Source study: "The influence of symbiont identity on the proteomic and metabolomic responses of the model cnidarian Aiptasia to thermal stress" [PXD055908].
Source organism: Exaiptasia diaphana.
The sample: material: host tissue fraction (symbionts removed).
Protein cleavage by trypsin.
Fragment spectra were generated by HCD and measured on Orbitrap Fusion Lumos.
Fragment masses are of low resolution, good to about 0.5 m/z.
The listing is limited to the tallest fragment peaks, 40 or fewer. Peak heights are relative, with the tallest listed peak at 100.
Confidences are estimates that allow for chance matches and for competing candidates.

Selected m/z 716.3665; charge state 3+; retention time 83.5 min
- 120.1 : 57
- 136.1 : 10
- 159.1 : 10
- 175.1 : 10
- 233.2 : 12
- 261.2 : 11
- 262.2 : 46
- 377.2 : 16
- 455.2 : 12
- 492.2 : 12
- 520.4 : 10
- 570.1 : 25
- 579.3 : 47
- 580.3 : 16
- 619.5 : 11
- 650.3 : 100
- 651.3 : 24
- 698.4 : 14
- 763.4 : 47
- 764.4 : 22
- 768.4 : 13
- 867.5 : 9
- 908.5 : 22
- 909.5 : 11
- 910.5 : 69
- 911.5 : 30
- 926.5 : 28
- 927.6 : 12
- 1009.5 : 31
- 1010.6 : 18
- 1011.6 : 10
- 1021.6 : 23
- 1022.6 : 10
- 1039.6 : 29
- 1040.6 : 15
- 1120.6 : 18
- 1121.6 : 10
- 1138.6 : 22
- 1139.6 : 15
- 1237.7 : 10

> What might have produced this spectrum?
LGTPEEVAELVVFLASDDSR
Match probability: 0.99

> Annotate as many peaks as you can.
* 650.3 = y6
* 910.5 = y8
* 120.1 = immonium F
* 763.4 = y7
* 579.3 = y5
* 262.2 = y2
* 1009.5 = y9
* 911.5 = y8 13C
* 1039.6 = b10
* 926.5 = b9
* 570.1 = b11++
* 651.3 = y6 13C
* 1021.6 = b10-H2O
* 1138.6 = b11
* 764.4 = y7 13C
* 908.5 = b9-H2O
* 1120.6 = b11-H2O
* 1010.6 = y9 13C
* 377.2 = y3
* 580.3 = y5 13C
* 1040.6 = b10 13C
* 1139.6 = b11 13C
* 698.4 = a7
* 927.6 = b9 13C
* 492.2 = y4
* 619.5 = b12++
* 909.5 = b9-H2O 13C
* 175.1 = y1
* 1022.6 = b10-H2O 13C
* 520.4 = b10++
* 1237.7 = b12
* 1121.6 = b11-H2O 13C

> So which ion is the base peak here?
Ion y6 is the peak at m/z 650.3: the last 6 residues (ASDDSR), charge 1+.

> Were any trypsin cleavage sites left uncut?
Missed cleavages: none.